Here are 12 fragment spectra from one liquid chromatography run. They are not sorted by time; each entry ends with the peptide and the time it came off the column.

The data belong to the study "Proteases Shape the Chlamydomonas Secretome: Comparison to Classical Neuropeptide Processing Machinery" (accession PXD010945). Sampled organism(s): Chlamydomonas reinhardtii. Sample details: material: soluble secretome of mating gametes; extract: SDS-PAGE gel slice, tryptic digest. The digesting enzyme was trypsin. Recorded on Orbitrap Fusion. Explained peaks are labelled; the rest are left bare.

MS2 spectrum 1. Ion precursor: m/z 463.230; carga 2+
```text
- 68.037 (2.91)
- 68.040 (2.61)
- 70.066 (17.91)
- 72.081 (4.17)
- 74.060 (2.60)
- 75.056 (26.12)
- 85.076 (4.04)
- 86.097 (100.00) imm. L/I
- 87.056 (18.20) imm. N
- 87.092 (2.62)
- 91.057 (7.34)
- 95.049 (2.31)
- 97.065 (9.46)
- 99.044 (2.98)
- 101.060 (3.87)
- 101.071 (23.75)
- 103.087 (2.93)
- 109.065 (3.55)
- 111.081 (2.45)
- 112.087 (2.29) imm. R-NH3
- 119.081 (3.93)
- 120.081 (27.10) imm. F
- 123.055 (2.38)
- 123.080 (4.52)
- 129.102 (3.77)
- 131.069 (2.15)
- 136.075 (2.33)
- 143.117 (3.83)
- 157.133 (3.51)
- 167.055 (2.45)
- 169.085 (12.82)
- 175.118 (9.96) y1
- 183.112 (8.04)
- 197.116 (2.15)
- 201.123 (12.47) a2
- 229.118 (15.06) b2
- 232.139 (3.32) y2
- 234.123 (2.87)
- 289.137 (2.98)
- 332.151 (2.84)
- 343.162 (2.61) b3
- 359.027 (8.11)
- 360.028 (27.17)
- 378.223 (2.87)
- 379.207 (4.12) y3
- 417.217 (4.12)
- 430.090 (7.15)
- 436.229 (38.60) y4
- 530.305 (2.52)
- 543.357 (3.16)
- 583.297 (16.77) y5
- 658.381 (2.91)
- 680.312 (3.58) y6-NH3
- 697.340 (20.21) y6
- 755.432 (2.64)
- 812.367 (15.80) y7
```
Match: LDNFGFGR
Probability correct: 99%
RT: 76.6 min

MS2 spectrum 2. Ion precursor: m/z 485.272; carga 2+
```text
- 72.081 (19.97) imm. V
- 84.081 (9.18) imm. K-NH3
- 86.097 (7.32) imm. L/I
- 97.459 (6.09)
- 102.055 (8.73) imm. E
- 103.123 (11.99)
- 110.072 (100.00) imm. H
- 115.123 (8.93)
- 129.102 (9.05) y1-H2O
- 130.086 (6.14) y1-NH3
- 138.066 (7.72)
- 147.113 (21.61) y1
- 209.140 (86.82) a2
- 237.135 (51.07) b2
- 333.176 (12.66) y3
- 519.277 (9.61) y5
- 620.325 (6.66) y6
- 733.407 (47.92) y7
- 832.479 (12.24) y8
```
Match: HVLTSVGEK
Probability correct: 99%
RT: 36.7 min

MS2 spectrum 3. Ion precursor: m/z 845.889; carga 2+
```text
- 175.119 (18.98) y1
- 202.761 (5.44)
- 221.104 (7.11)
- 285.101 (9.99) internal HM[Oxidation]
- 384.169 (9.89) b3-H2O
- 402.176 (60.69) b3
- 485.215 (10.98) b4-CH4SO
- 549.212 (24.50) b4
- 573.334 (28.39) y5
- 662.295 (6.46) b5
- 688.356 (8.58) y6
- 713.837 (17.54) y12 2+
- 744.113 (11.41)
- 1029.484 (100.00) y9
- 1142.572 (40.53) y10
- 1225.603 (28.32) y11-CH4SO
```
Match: TYHM[Oxidation]LPEDDGVLER
Probability correct: 99%
RT: 66.5 min

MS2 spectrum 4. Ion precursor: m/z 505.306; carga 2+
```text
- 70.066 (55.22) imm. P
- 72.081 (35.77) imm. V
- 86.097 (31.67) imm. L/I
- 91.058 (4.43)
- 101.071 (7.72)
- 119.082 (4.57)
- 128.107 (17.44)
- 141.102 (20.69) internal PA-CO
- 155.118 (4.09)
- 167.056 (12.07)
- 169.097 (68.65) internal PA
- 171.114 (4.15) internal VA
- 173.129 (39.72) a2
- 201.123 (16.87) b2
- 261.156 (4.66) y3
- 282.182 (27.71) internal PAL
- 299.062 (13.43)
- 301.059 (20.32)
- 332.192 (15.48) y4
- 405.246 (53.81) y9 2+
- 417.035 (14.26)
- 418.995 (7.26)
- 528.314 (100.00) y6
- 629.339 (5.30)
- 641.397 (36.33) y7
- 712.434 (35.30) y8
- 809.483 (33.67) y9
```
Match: VTPALPVAGGK
Probability correct: 99%
RT: 59.8 min

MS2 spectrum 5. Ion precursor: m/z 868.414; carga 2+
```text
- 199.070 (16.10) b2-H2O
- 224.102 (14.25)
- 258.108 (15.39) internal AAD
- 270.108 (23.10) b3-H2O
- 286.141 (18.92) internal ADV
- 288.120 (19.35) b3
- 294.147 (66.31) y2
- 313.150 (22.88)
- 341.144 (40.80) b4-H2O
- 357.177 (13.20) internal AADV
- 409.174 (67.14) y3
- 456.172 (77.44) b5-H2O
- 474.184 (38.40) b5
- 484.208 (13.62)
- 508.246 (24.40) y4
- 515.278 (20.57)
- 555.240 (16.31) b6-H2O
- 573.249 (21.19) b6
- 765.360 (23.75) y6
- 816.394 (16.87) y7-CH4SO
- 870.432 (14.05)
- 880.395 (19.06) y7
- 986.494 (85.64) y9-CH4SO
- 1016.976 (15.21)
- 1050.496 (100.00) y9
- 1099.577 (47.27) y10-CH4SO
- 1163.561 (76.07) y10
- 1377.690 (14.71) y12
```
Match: ESAADVIGLDWAVDM[Oxidation]K
Probability correct: 99%
RT: 117.9 min

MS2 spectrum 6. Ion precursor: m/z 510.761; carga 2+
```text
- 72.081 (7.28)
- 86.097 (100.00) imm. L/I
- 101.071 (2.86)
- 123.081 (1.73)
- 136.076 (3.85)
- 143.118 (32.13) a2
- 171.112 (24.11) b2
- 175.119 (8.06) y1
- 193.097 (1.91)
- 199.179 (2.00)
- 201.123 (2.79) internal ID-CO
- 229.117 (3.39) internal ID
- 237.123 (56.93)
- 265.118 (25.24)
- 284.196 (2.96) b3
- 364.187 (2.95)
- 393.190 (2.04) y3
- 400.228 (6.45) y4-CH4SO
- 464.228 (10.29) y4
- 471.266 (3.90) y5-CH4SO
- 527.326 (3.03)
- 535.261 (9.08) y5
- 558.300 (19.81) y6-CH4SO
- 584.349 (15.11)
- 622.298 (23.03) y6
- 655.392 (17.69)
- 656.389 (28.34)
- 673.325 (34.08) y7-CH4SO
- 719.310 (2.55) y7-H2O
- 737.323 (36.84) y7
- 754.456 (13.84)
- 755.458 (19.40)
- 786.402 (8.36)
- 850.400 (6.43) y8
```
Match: GLIDSAAM[Oxidation]AR
Probability correct: 99%
RT: 55.6 min

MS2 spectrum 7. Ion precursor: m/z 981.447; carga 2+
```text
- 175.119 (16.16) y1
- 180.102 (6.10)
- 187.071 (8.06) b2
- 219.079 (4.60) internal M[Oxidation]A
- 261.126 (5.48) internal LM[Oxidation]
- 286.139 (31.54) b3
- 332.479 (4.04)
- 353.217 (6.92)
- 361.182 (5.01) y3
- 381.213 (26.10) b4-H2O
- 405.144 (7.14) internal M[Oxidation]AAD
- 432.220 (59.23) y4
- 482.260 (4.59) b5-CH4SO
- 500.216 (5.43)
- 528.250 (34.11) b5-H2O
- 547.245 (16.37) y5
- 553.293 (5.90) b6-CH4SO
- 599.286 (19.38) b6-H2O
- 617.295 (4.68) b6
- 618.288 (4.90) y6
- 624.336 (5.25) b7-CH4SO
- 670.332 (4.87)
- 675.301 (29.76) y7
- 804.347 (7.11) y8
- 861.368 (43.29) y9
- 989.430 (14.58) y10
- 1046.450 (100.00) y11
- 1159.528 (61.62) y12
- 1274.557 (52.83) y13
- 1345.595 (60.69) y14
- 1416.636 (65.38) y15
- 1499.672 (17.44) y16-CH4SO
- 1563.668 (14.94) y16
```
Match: EGVLM[Oxidation]AADLGQGEGADAGER
Probability correct: 99%
RT: 76.1 min

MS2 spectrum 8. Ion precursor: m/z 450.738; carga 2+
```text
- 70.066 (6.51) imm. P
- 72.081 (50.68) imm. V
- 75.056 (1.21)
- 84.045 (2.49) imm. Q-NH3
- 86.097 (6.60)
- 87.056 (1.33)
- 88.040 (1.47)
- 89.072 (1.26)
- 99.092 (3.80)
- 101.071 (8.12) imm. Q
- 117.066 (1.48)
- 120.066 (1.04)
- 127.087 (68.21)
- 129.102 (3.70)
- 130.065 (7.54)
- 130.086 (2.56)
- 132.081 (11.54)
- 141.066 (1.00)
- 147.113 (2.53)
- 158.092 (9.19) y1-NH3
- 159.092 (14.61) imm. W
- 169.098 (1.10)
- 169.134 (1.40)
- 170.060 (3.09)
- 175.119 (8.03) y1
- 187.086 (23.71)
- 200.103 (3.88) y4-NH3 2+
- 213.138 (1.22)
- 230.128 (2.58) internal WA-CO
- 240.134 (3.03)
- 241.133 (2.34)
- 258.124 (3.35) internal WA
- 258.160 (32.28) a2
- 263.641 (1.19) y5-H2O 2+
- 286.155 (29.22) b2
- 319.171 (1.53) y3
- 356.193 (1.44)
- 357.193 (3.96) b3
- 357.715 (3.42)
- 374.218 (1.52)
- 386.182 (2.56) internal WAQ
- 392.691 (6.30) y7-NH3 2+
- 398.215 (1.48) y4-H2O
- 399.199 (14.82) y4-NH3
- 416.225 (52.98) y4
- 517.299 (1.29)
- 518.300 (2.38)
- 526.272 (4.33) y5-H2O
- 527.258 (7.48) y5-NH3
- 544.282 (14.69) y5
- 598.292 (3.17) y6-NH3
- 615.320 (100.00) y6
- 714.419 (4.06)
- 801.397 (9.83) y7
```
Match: VWAQPGSR
Probability correct: 99%
RT: 37.8 min

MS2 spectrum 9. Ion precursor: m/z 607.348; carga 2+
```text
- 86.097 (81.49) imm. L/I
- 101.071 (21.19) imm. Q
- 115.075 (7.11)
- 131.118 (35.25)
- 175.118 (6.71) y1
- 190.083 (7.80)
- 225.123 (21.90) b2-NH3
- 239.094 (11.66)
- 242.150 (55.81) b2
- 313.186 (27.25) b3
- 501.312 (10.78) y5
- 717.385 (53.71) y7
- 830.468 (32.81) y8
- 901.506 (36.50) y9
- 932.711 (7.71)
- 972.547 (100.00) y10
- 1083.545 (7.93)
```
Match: LQAALSEVLGGR
Probability correct: 99%
RT: 94.4 min

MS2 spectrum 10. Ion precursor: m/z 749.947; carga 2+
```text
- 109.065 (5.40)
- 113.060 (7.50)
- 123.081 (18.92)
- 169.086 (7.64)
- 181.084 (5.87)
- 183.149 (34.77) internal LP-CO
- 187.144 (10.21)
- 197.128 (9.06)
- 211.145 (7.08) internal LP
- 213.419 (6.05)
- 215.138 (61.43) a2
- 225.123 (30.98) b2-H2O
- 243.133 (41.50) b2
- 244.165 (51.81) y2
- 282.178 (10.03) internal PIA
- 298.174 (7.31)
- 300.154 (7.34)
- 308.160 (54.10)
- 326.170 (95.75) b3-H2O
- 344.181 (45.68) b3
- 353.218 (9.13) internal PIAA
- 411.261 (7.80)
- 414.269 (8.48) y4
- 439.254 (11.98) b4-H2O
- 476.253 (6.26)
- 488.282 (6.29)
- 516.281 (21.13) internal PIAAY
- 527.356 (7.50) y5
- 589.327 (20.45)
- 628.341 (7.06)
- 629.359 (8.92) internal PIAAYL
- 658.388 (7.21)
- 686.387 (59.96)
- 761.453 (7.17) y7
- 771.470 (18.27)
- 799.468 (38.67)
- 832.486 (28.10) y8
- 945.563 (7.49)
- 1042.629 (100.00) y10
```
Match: ELTLPIAAYLGIPK
Probability correct: 99%
RT: 145.1 min

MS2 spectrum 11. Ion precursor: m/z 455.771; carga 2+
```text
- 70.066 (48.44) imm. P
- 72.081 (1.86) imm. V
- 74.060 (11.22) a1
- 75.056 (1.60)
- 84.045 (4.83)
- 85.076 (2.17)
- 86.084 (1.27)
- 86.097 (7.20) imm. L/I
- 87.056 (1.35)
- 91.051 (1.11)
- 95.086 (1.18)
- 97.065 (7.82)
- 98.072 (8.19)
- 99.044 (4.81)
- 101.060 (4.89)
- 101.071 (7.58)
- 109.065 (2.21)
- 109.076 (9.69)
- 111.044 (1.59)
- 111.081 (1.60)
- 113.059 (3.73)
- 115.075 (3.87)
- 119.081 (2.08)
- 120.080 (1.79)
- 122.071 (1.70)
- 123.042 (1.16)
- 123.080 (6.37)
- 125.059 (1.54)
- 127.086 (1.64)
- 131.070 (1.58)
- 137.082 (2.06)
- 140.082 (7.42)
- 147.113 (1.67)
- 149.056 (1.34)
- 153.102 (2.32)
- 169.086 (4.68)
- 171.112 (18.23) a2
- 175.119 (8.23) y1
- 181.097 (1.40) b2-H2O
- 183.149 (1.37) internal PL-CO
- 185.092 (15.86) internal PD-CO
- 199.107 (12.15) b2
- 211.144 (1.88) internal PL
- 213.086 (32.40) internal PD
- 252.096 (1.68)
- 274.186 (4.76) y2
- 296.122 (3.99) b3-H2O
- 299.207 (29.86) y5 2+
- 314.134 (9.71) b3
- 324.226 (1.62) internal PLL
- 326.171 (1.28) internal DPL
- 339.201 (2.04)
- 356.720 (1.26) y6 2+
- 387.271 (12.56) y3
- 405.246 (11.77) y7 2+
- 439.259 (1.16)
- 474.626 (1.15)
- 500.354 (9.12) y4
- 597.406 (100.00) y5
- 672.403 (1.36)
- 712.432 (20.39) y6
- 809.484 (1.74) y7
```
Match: TPDPLLVR
Probability correct: 99%
RT: 70.1 min

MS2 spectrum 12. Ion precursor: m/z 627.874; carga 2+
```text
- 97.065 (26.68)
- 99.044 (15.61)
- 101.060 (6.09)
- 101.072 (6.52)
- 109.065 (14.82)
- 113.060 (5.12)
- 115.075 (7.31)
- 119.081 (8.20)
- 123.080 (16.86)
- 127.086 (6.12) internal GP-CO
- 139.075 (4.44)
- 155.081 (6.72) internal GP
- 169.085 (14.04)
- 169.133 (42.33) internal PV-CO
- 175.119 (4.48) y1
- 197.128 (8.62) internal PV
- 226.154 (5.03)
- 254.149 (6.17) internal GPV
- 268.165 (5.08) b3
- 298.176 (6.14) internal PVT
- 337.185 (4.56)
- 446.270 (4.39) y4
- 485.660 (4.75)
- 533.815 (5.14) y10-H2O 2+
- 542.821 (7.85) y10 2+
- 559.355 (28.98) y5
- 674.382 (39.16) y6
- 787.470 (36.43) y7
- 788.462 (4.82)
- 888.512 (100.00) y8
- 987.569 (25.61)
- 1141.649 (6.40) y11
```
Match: LGPVTLDLSLAR
Probability correct: 99%
RT: 112.2 min